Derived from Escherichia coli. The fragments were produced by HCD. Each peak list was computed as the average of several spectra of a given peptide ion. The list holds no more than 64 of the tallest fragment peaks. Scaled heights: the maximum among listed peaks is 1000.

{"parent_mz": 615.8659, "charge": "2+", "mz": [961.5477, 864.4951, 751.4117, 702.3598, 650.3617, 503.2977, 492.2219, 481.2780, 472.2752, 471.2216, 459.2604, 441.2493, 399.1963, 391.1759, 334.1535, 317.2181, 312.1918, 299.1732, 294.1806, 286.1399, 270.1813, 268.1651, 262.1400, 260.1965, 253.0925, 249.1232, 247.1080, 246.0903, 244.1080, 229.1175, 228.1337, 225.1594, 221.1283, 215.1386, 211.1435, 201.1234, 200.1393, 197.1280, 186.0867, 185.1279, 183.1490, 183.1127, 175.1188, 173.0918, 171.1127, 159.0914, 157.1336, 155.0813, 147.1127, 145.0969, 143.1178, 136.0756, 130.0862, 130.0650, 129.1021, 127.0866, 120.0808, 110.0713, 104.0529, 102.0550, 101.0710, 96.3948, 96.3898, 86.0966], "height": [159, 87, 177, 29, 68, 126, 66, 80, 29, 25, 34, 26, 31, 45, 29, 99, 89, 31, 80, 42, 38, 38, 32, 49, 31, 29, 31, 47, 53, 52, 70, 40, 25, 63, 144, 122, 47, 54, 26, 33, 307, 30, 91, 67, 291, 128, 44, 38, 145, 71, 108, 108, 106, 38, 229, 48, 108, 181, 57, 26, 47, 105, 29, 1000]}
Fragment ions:
y1	147.1127
y2	260.1965
y3	317.2181
y4	503.2977
y5	650.3617
y6	751.4117
y7	864.4951
y8	961.5477
y8^2+	481.2780
b2	171.1127
b3	270.1813
y1-H2O	129.1021
y1-NH3	130.0862
y8-H2O^2+	472.2752
a2	143.1178
PL-CO internal	183.1490
VP internal	197.1280
PL internal	211.1435
LT internal	215.1386
TF-CO internal	221.1283
WG internal	244.1080
TF internal	249.1232
PLT-H2O internal	294.1806
PLT internal	312.1918
FW internal	334.1535
FWG internal	391.1759
PLTF internal	459.2604
TFWG internal	492.2219
PLTFWG internal	702.3598
imm L/I	86.0966
imm F	120.0808
imm W	159.0914
Leading candidate: IGVPLTFWGIK
Chance of being right: 0.99
Modified residues: none | Theoretical neutral mass: 1229.7172 Da | Share of listed intensity explained: 71% | Residues the ladder does not order: I1-G2